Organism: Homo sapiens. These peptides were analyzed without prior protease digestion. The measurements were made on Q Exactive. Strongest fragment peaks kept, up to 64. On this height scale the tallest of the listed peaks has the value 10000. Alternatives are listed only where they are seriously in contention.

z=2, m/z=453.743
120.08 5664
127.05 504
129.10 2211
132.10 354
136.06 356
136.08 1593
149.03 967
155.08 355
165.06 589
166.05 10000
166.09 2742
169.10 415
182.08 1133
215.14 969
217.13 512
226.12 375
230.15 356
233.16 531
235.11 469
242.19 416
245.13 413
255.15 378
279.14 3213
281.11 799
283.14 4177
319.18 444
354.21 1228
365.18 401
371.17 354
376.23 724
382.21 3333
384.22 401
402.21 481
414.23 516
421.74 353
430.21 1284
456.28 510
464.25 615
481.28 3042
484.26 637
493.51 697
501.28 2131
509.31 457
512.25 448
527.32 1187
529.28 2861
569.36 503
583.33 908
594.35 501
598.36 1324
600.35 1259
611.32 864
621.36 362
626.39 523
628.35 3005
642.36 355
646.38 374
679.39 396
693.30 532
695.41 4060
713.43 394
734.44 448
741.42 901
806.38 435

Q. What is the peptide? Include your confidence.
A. FPGQVVIM[Oxidation] [0.98]

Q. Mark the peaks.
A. 166.05: y1, 279.14: y2, 245.13: b2, 430.21: b4, 529.28: b5, 628.35: b6, 215.14: y2-CH4SO, 598.36: y6-CH4SO, 695.41: y7-CH4SO, 512.25: b5-NH3, 611.32: b6-NH3, 217.13: a2, 402.21: a4, 501.28: a5, 600.35: a6, 421.74: precursor-CH4SO^2+, 283.14: int(PGQ), 382.21: int(PGQV), 384.22: int(GQVV), 481.28: int(PGQVV), 120.08: imm. F

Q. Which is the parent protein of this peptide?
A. DNA polymerase alpha subunit B (POLA2, Q14181), residues 297 to 304.

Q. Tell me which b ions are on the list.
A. b2, b4, b5 and b6.

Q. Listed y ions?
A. y1 and y2.

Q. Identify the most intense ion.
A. The ion at m/z 166.05 is y1, corresponding to the last residue (M), charge 1+.